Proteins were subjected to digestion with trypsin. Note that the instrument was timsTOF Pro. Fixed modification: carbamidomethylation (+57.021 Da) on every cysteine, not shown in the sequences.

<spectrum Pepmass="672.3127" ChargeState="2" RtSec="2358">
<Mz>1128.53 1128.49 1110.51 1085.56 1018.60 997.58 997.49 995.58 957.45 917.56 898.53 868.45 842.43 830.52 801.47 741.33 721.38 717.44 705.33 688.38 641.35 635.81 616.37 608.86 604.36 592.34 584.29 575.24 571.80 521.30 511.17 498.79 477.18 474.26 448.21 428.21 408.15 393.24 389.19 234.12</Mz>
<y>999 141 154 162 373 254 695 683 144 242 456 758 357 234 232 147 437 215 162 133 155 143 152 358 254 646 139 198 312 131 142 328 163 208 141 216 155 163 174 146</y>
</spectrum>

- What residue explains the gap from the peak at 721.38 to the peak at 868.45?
  The gap comes to 147.07. The residue that fits is phenylalanine (F), residue mass 147.07.

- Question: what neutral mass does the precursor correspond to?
  1342.611 Da, from (m/z − 1.00728) × 2.

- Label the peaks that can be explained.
  393.24 = y3, 408.15 = MEF internal, 521.30 = y4, 592.34 = y5, 721.38 = y6, 868.45 = y7, 997.49 = y8, 1110.51 = y9-H2O, 1128.53 = y9

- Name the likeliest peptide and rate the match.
  SQMEFEAQVFK
Probability correct: 99%
Probably co-isolated: GAPTTSLISVAVTK (2+), giving 428.21 = b5, 604.36 = y6, 717.44 = y7, 830.52 = y8, 917.56 = y9, 1018.60 = y10